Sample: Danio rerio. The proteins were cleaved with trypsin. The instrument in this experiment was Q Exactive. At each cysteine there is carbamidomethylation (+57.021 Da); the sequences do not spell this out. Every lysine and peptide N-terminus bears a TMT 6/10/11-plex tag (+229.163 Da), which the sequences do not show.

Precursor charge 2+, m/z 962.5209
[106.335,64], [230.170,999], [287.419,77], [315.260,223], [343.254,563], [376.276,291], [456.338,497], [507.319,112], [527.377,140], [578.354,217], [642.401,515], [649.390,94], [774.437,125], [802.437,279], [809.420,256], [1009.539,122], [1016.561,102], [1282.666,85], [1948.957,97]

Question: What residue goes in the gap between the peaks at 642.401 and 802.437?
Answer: Between the peaks lies a gap of 160.036, matching cysteine (C) with carbamidomethylation, for which the residue mass is 160.031.

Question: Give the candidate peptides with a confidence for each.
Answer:
#1 LLADCITVCAAMK (confidence 99%)

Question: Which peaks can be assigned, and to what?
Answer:
- whole tag, 230.17
- a1, 315.26
- b1, 343.25
- y1, 376.28
- b2, 456.34
- y2, 507.32
- b3, 527.38
- y3, 578.35
- b4, 642.40
- y4, 649.39
- a5, 774.44
- b5, 802.44
- y5, 809.42
- y7, 1009.54
- b7, 1016.56
- y9, 1282.67

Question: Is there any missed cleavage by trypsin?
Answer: None were missed.

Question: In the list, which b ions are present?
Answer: b1, b2, b3, b4, b5 and b7.